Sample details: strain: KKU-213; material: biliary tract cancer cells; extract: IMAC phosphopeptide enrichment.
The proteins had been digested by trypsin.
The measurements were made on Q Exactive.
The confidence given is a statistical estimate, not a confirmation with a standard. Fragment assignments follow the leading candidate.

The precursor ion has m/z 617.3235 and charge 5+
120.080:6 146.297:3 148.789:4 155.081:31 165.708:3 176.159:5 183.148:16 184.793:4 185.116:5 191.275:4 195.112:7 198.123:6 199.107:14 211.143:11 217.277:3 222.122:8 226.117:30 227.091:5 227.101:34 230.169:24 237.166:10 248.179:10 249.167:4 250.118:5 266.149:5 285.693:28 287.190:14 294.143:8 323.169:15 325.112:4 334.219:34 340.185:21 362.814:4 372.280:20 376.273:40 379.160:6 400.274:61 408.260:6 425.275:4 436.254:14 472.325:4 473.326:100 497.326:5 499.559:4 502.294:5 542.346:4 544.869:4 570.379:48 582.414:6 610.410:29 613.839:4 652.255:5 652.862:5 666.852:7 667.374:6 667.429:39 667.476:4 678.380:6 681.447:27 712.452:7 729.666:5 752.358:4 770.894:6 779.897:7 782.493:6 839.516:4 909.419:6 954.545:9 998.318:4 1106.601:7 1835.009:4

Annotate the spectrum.
| m/z | ion |
|---|---|
| 376.273 | y1 +K(tmt) |
| 473.326 | y2 +P |
| 237.166 | y2++ |
| 570.379 | y3 +P |
| 285.693 | y3++ |
| 667.429 | y4 +P |
| 334.219 | y4++ |
| 287.190 | b1 +(tmt)-G |
| 400.274 | b2 +I |
| 497.326 | b3 +P |
| 610.410 | b4 +L |
| 681.447 | b5 +A |
| 782.493 | b6 +T |
| 839.516 | b7 +G |
| 954.545 | b8 +D |
| 372.280 | a2 |
| 582.414 | a4 |
| 155.081 | int PG |
| 183.148 | int IP-CO |
| 195.112 | int PP |
| 199.107 | int PE-CO |
| 211.143 | int IP |
| 226.117 | int PGA |
| 227.101 | int PE |
| 323.169 | int PGAP |
| 340.185 | int PEL |
| 436.254 | int PGAPL |
| 230.169 | tag ion |

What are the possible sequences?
{"(tmt)-GIPLATGDT(ph)S(ph)PEPELLPGAPLPPPK(tmt)": 0.99}

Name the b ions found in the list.
b1, b2, b3, b4, b5, b6, b7 and b8.

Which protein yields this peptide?
Eukaryotic translation initiation factor 3 subunit G (EIF3G, O75821), residues 33 to 57.

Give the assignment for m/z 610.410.
The identity of the m/z 610.410 peak is b4: the first 4 residues (GIPL), charge 1+.